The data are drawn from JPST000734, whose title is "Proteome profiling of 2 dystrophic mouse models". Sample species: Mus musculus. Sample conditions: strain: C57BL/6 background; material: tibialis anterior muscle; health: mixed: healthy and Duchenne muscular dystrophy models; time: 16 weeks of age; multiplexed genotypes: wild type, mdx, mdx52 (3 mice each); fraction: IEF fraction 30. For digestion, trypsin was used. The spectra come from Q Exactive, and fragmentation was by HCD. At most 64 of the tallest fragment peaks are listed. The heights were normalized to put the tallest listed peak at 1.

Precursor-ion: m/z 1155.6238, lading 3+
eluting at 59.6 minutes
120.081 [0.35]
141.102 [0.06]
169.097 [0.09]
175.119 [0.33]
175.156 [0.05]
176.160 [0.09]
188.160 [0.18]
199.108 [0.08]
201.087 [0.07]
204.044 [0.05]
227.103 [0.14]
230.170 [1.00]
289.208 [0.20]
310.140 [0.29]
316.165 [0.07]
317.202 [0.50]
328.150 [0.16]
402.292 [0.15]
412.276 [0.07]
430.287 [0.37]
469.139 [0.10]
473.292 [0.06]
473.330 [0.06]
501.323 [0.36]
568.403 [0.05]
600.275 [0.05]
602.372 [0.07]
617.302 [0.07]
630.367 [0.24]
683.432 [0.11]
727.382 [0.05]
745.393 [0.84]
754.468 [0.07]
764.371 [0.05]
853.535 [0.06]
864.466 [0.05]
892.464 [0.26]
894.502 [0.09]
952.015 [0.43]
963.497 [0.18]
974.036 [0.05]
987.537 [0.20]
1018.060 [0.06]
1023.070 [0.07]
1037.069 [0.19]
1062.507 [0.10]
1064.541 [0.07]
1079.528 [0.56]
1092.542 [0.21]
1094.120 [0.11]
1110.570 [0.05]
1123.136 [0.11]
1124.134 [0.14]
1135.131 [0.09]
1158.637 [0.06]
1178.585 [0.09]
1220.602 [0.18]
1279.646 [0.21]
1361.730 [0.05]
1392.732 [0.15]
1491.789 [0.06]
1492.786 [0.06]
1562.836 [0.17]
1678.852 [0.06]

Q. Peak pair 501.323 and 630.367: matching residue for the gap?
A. Taking the difference yields 129.044, in agreement with glutamate (E), residue mass 129.043.

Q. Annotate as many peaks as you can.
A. y1 175.12; y5 617.30; y6 764.37; y9 1079.53; y11 1279.65; y12 1392.73; y13 1491.79; y14 1562.84; y16²⁺ 1018.06; y18²⁺ 1123.14; b1 317.20; b2 430.29; b3 501.32; b4 630.37; b5 745.39; b6 892.46; b7 963.50; b8 1092.54; b9 1220.60; b12²⁺ 894.50; b13²⁺ 952.02; b14²⁺ 987.54; b15²⁺ 1037.07; y5-NH3 600.28; y9-NH3 1062.51; b2-H2O 412.28; b5-H2O 727.38; b17-H2O²⁺ 1135.13; a1 289.21; a2 402.29; a3 473.33; a4 602.37; a6 864.47; a8 1064.54; internal PA-CO 141.10; internal PA 169.10; internal AE 201.09; internal PAF 316.17; internal K(+229.16)D 473.29; internal PIK(+229.16) 568.40; internal PIK(+229.16)D 683.43; internal PIK(+229.16)DA 754.47; internal PIK(+229.16)DAV 853.54; imm(F) 120.08; cleaved tag 230.17; y13 M+1 1492.79

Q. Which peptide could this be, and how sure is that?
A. (+229.16)-SLAEDFAEQPIK(+229.16)DAVITVPAFFNQAER, probability 0.99

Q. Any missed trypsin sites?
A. Uncut after K12; total 1.

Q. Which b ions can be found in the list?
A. b1, b2, b3, b4, b5, b6, b7, b8, b9, b12, b13, b14 and b15.

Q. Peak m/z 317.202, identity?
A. Peak at m/z 317.202, assigned b1: the first residue (S), charge 1+.

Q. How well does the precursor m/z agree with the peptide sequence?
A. The computed m/z is 1155.6204; the error is therefore +3.0 ppm.